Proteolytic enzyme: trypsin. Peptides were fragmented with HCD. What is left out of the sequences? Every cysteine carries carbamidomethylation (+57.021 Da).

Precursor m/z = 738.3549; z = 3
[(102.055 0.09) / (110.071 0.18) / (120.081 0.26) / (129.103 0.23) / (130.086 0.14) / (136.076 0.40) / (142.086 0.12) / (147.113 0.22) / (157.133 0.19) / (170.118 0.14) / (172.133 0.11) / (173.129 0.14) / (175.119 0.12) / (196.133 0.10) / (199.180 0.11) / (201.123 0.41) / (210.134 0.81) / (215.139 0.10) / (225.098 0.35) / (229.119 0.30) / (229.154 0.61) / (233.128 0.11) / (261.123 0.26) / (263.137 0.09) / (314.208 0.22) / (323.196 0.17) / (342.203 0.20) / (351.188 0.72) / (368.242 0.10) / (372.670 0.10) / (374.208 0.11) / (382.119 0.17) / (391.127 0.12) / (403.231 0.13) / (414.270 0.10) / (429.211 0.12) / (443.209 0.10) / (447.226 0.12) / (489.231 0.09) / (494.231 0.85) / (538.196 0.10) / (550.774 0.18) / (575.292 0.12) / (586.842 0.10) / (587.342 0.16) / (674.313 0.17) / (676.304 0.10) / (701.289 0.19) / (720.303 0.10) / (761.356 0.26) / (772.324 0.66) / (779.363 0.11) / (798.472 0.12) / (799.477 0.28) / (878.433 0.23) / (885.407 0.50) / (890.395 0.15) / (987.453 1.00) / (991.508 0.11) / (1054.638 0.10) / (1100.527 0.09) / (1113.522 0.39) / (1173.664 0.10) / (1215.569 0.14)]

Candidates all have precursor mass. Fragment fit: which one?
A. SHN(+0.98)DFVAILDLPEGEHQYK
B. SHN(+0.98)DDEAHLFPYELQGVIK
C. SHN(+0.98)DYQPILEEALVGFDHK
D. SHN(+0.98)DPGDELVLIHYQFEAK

SHN(+0.98)DFVAILDLPEGEHQYK, candidate A. A count of matched b and y ions gives 15 for A, 2 for B, 2 for C and 2 for D.

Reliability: near certain
What each peak is: immonium E = 102.055 | immonium H = 110.071 | immonium F = 120.081 | y1-H2O+ = 129.103 | y1-NH3+ = 130.086 | immonium Y = 136.076 | y1+ = 147.113 | int LD-CO = 201.123 | b2+ = 225.098 | int LD = 229.119 | int ILD = 342.203 | y6-NH3++ = 372.670 | b8++ = 443.209 | y8++ = 494.231 | y9++ = 550.774 | y4+ = 575.292 | b6+ = 701.289 | y6+ = 761.356 | b7+ = 772.324 | b8+ = 885.407 | y7+ = 890.395 | y8+ = 987.453 | y9+ = 1100.527 | b10+ = 1113.522 | y10+ = 1215.569